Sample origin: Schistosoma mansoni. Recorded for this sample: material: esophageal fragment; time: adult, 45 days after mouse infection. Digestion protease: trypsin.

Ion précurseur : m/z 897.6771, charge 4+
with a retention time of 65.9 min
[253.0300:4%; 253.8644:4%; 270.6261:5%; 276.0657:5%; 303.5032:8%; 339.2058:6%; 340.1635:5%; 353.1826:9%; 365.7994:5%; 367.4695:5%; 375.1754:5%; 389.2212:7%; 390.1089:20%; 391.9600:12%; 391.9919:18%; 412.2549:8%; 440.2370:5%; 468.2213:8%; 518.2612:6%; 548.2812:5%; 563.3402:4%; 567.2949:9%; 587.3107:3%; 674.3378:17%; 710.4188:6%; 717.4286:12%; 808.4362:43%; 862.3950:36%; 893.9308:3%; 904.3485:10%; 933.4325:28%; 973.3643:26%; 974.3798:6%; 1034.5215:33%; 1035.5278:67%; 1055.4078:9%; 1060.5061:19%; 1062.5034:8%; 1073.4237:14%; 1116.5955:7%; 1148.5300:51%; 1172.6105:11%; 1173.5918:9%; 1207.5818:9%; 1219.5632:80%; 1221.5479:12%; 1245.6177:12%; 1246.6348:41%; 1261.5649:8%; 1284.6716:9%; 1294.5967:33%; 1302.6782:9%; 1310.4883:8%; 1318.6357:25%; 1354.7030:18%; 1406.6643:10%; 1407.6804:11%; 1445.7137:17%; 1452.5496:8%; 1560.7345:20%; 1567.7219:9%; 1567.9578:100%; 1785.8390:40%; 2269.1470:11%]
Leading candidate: C[Carbamidomethyl]DNLSADGASVIGLQMGLPQNQVASQAGMSFGAHR (confidence 90%)
Modified residues: carbamidomethylation on C1; Formula: C148H239N47O51S3; Theoretical neutral mass: 3586.6715 Da; Share of listed intensity explained: 38%; Bonds covered: 13 of 34; Measured neutral mass: 3586.679 Da; Stretches of unproven order: C1-D2, L4-A9, S10-L18, P19-Q20, N21-Q22, S25-Q26, G28-M29, G32-R35
Peak assignments:
| m/z | ion |
|---|---|
| 1219.5632 | y12 |
| 1148.5300 | y11 |
| 1785.8390 | y17 |
| 862.3950 | y8 |
| 933.4325 | y9 |
| 973.3643 | b10-H2O |
| 1318.6357 | y13 |
| 1560.7345 | y15 |
| 390.1089 | b3 |
| 674.3378 | y6 |
| 1073.4237 | b11-NH3 |
| 904.3485 | b9 |
| 412.2549 | IGLQ internal |
| 468.2213 | PQNQ internal |
| 339.2058 | LPQ internal |
| 440.2370 | y4 |
| 340.1635 | PQN internal |
| 276.0657 | b2 |
| 587.3107 | y5 |